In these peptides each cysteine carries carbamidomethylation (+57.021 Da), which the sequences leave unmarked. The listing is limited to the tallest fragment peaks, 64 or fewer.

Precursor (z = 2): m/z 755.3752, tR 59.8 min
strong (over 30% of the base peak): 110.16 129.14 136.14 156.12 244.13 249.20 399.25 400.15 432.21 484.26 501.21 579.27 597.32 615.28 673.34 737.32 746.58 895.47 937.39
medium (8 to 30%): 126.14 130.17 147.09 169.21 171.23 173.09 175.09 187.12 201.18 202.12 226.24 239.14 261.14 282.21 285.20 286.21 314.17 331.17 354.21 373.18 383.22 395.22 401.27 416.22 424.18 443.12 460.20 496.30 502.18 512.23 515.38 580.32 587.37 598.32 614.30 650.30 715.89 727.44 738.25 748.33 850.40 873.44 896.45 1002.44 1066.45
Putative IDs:
1. [Acetyl]-KDDTIPAIITHDE	40%
Measured neutral mass: 1508.736 Da
Identified fragments: 110.16 [immonium H], 171.23 [b1], 373.18 [a3], 383.22 [b3-H2O], 400.15 [y3], 484.26 [b4-H2O], 501.21 [y4], 587.37 [a5], 597.32 [b5-H2O], 614.30 [y5], 615.28 [b5], 727.44 [y6], 746.58 [prec-H2O 2+], 895.47 [y8]

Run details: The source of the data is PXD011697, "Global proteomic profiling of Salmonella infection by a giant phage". Source species: Salmonella phage SPN3US. The sample: material: cells; medium: M9CA medium with glucose. Protein cleavage by trypsin. Mass spectrometer: Orbitrap Fusion Lumos. Fragments were measured at unit resolution, so match them within 0.5 m/z.